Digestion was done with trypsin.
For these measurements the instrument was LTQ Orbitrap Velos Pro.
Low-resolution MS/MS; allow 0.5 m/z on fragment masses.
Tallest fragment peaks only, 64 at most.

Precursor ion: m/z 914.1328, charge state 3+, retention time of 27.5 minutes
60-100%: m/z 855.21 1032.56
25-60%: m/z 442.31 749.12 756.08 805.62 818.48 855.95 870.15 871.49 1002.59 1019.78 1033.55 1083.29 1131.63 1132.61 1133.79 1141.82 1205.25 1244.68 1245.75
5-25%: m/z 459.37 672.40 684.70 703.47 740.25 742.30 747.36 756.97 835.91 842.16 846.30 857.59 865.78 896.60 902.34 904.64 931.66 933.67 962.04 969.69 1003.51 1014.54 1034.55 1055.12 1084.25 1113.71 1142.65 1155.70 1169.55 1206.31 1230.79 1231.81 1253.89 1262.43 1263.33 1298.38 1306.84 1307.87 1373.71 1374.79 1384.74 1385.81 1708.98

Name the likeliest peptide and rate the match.
* KGFAATGGGSVVPDEHVEALDEDKLAK [99%]

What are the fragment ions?
459.37 is y4, 703.47 is y6, 818.48 is y7, 931.66 is y8, 1002.59 is y9, 1131.63 is y10, 1230.79 is y11, 749.12 is y13^2, 1708.98 is y15, 855.21 is y15^2, 904.64 is y16^2, 1083.29 is y21^2, 1169.55 is y23^2, 1306.84 is y26^2, 871.49 is y26^3, 1032.56 is b12, 1244.68 is b14, 1373.71 is b15, 756.08 is b16^2, 805.62 is b17^2, 870.15 is b18^2, 962.04 is b20^2, 1019.78 is b21^2, 1141.82 is b23^2, 1262.43 is b25^2, 442.31 is y4-NH3, 1113.71 is y10-H2O, 672.40 is b8-H2O, 1014.54 is b12-H2O, 896.60 is b19-H2O^2, 684.70 is y19^3 or y12^2, 1003.51 is y9 M+1, 1033.55 is b12 M+1, 1132.61 is y10 M+1, 1231.81 is y11 M+1, 1245.75 is b14 M+1, 1374.79 is b15 M+1

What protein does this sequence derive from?
ATP synthase subunit alpha (atpA, P9WPU7), residues 509 to 535.

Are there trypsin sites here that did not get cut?
The chain stayed uncut after K1 and K24, which makes 2.